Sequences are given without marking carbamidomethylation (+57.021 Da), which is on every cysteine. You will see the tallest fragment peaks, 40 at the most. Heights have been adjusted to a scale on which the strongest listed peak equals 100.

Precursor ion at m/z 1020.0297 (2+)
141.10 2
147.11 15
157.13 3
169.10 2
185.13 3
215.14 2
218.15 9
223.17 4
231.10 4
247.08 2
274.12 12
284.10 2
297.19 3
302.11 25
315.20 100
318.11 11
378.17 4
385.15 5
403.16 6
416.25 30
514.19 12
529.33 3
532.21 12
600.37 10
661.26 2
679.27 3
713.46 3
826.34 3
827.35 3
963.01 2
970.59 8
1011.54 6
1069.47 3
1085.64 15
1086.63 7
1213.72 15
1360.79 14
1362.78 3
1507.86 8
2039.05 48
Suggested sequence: DWTEFFKDGTVLALTPAK
Match confidence: 99%
Mods: none
Elemental formula: C96H143N21O28
Theoretical neutral mass: 2038.0411 Da
Precursor mass error: +1.8 ppm
Matched intensity: 91%
Cleavages seen: 14 of 17
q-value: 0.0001
Protein: Putative glyoxalase/bleomycin resistance protein/dioxygenase (NVIE_003830, A0A060HGV2)
Position in protein: 65-82
Precursor neutral mass: 2038.045 Da
Order not shown by the fragments: D1-W2, G9-V11
Marked peaks:
y3+: 315.20
parent+: 2039.05
y4+: 416.25
b2+: 302.11
y1+: 147.11
y11+: 1085.64
y12+: 1213.72
y13+: 1360.79
b4+: 532.21
b4-H2O+: 514.19
a2+: 274.12
y6+: 600.37
y2+: 218.15
y10+: 970.59
y14+: 1507.86
b3+: 403.16
b3-H2O+: 385.15
int. TE: 231.10
int. TEF: 378.17
y5+: 529.33
b8+: 1069.47
y7+: 713.46
b5+: 679.27
int. LA: 185.13
y3-H2O+: 297.19
int. LA-CO: 157.13
b6+: 826.34
int. PA: 169.10
b5-H2O+: 661.26
int. LT: 215.14
b2-H2O+: 284.10
int. PA-CO: 141.10

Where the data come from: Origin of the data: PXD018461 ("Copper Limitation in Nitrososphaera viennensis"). The material is from Nitrososphaera viennensis EN76. Conditions of this sample: strain: EN76; material: cells; treatment: copper limitation (TETA chelator); time: 13 days; extract: TRIzol protein extract. The proteins were cleaved with trypsin. Source instrument: Q Exactive Plus. Multiply charged fragments may be listed at their singly charged m/z, since the data were charge-deconvoluted.